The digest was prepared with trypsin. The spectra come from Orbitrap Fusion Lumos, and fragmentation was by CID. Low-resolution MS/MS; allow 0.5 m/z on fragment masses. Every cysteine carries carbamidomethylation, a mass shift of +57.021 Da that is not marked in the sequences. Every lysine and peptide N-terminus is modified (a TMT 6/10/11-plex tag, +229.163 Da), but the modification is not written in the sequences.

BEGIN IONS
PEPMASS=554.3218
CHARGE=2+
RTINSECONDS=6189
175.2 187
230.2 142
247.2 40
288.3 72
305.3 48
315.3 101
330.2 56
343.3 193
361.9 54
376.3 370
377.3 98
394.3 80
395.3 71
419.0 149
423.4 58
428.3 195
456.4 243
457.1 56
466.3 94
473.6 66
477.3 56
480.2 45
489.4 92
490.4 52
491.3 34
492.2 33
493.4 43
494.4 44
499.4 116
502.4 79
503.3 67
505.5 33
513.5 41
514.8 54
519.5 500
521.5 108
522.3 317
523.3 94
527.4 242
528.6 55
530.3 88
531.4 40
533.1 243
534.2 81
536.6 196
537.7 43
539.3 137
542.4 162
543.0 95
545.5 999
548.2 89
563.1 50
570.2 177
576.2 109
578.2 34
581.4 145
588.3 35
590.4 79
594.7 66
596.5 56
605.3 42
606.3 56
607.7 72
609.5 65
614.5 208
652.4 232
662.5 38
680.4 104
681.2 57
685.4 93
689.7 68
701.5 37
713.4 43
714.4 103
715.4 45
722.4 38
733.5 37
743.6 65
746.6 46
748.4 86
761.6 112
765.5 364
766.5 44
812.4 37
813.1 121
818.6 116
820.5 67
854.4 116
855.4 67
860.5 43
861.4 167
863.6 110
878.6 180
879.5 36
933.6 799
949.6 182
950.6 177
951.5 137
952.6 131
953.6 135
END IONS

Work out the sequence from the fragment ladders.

The neutral mass calculated from the precursor m/z 554.3218 and charge 2+ is 1106.629 Da.

y fragments, read from the C-terminus, starting with one water and one proton (19.018):
y1 175.2: +156.2 = R
y(n) 581.4: +406.2 = an unassigned stretch
y(n) 652.4: +71.0 = A
y(n) 765.5: +113.1 = L/I
Delta (MH+ - last y): 342.1 = L/I with the terminal +229.16

Here is the b series, read from the N-terminus and starting from a proton (1.007):
b1 343.3: +342.3 = L/I with the terminal +229.16
b2 456.4: +113.1 = L/I
b3 527.4: +71.0 = A
b4 614.5: +87.1 = S
b5 761.6: +147.1 = F
b6 818.6: +57.0 = G
b7 933.6: +115.0 = D
Remaining mass between the last b ion and MH+ - H2O: 156.0 = R

Match = LLASFGDR, mass (calc.) = 1106.629 Da. Telling L from I takes more than these masses.

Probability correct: 0.99
Matched peaks: 175.2 = y1, 315.3 = a1, 330.2 = y3-NH3, 343.3 = b1, 456.4 = b2, 477.3 = y4-NH3, 499.4 = a3, 527.4 = b3, 528.6 = b3 13C, 545.5 = p-H2O 2+, 581.4 = y5, 596.5 = b4-H2O, 614.5 = b4, 652.4 = y6, 743.6 = b5-H2O, 748.4 = y7-NH3, 761.6 = b5, 765.5 = y7, 766.5 = y7 13C, 818.6 = b6, 933.6 = b7